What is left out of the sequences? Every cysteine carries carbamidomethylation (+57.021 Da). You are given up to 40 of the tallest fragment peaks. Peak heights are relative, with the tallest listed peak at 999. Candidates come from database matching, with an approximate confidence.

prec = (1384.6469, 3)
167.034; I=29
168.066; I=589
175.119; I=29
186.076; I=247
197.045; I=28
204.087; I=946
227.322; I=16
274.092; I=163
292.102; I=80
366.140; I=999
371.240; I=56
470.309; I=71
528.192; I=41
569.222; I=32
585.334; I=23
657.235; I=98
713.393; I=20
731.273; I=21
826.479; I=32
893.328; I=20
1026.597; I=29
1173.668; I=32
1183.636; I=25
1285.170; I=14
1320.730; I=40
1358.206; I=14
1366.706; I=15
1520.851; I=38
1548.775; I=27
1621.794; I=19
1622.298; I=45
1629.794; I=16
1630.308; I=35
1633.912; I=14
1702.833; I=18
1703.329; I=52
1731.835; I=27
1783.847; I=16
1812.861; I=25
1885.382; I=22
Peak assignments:
  366.140 HexHexNAc
  204.087 HexNAc
  168.066 HexNAc-2H2O
  186.076 HexNAc-H2O
  470.309 y4
  371.240 y3
  528.192 Hex2HexNAc
  1320.730 y11
  1520.851 y13
  826.479 y7
  1173.668 y10
  1026.597 y9
  175.119 y1
  1183.636 Y1²⁺
  585.334 y5
  713.393 y6
  1285.170 Y2²⁺
First choice: VSNQTLSLFFTVLQDVPVR plus an N-glycan near 1988 Da; its composition is open, taking the precursor as the M+1 isotope peak
Assignment confidence: highly likely, 90%
Could also be: none in contention
Precursor neutral mass: 4150.919 Da

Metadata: Protease for the digest: trypsin. Fragmentation method: HCD.